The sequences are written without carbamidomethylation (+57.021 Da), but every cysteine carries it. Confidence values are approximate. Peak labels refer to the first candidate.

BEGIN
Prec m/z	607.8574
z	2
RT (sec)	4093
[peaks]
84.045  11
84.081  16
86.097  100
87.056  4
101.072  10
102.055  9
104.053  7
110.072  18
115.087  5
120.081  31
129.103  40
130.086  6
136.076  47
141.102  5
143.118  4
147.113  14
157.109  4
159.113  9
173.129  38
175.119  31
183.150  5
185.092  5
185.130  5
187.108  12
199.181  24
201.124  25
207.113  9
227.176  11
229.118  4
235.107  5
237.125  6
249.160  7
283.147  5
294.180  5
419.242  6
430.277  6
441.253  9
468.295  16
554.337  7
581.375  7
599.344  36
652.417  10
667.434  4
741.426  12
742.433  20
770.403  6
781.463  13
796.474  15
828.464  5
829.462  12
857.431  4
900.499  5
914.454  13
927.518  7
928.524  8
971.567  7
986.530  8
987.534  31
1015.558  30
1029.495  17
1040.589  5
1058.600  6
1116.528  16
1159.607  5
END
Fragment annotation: y1 +R = 175.119 | y3 +MI = 419.242 | y10 = 1058.600 | b6 = 554.337 | b7 +L = 667.434 | b8 +E = 796.474 | b9 +M = 927.518 | b10 +I = 1040.589 | y1-H2O = 157.109 | y6-H2O = 742.433 | precursor-NH3++ = 599.344 | Imm-E-H2O = 84.045 | Imm-L/I = 86.097 | Imm-E = 102.055 | Imm-M = 104.053 | b9 isotope = 928.524
Candidates, best first:
  RAAGVVLEMIR (confidence 0.99)
PTMs: none; Formula: C52H95N17O14S; Matched intensity: 31%; Organism: Homo sapiens; Precursor neutral mass: 1213.700 Da

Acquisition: The sample comes from Homo sapiens. Whole-cell lysates of DIPG cells immunoprecipitated with anti-Flag affinity gel, eluates run on SDS-PAGE, Coomassie-stained bands excised, in-gel digested and analysed by LC-MS/MS on a Q Exactive HF; database search against human UniProt at 1% FDR. The sample: material: anti-Flag immunoprecipitate from whole-cell lysate; extract: Flag affinity pull-down, SDS-PAGE gel bands. The digest was prepared with trypsin. The spectra come from Q Exactive HF, and fragmentation was by HCD.